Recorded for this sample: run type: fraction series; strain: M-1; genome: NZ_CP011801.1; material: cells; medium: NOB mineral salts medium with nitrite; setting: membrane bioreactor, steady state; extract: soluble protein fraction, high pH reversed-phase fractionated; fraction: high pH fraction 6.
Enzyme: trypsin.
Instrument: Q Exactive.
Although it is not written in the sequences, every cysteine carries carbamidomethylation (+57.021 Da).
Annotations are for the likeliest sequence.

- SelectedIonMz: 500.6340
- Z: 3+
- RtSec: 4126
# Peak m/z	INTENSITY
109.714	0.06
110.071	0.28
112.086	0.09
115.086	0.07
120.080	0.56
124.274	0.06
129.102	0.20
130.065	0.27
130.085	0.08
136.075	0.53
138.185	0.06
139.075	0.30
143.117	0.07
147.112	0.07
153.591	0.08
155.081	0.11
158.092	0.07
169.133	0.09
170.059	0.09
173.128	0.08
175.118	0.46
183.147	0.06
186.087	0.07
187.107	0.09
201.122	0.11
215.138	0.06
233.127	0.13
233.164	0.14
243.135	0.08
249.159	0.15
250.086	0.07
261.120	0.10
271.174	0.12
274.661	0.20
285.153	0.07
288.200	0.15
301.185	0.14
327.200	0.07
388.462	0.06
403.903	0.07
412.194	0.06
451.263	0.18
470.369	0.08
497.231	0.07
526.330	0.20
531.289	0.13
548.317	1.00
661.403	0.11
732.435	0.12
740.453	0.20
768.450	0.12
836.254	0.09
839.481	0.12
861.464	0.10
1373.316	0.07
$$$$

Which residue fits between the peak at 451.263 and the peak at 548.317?
A difference of 97.054 is observed; it matches proline (P), residue mass 97.053.

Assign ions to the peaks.
y1 +R 175.12 | y2 +I 288.20 | y3 +Y 451.26 | y4 +P 548.32 | y4²⁺ 274.66 | y5 +L 661.40 | y6 +A 732.44 | y7 +E 861.46 | b5 526.33 | b7 +IE 768.45 | b8 +A 839.48 | y1-NH3 158.09 | y2-NH3 271.17 | y4-NH3 531.29 | int. AN 186.09 | int. PY-CO 233.13 | int. PY 261.12 | int. ANV 285.15 | int. NVL 327.20 | immonium R-NH3 112.09 | immonium Y 136.08

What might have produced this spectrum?
KANVLIEALPYIR (very high, 99%)

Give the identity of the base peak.
The signal at m/z 548.317 is annotated y4: the last 4 residues (PYIR), charge 1+.

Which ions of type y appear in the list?
y1, y2, y3, y4, y5, y6 and y7.

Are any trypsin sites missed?
1, after K1.

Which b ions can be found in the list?
b5, b7 and b8.